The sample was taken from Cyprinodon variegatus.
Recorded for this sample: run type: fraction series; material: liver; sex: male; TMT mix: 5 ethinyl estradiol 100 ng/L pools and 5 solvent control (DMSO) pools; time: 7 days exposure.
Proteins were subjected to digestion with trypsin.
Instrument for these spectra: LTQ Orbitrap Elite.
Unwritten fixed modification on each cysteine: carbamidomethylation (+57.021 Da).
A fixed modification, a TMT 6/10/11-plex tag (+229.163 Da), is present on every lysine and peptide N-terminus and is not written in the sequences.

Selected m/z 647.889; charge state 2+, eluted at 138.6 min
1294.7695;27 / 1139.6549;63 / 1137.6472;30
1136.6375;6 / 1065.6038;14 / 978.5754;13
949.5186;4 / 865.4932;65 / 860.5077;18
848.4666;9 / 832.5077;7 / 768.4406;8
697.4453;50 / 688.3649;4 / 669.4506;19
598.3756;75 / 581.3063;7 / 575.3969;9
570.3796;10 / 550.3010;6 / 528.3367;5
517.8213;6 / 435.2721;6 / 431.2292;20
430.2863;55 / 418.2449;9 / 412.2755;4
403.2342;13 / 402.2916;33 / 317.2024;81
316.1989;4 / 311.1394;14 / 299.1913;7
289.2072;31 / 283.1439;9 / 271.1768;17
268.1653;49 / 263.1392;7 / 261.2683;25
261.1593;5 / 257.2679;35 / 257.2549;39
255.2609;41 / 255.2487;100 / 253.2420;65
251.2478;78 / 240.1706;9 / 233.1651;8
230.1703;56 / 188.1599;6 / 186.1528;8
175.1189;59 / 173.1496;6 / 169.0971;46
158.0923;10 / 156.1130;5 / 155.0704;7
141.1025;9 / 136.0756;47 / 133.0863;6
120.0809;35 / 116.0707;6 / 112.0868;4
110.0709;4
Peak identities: 175.1189 (y_1), 435.2721 (y_3), 768.4406 (y_6), 865.4932 (y_7), 978.5754 (y_8), 317.2024 (b_1), 430.2863 (b_2), 598.3756 (b_4), 697.4453 (b_5), 860.5077 (b_6), 158.0923 (y_1-17), 271.1768 (y_2-17), 418.2449 (y_3-17), 581.3063 (y_4-17), 848.4666 (y_7-17), 412.2755 (b_2-18), 289.2072 (a_1), 402.2916 (a_2), 570.3796 (a_4), 669.4506 (a_5), 832.5077 (a_6), 1294.7695 (prec), 141.1025 (int(PA-28)), 169.0971 (int(PA)), 233.1651 (int(FL-28)), 261.1593 (int(FL)), 263.1392 (int(VY)), 268.1653 (int(PAV)), 283.1439 (int(YF-28)), 311.1394 (int(YF)), 431.2292 (int(PAVY)), 112.0868 (immonium R-17), 120.0809 (immonium F), 136.0756 (immonium Y), 230.1703 (cleaved tag)
Putative peptide: SIPAVYFLR
Probability: 99%
Next best: none found
Modifications: only the fixed ones
Calculated mass: 1293.7648 Da
Matched intensity: 60%
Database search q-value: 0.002
Neutral mass: 1293.763 Da
Peptide ends: one end was not made by the enzyme
Order not fixed by the main ion series: F7-L8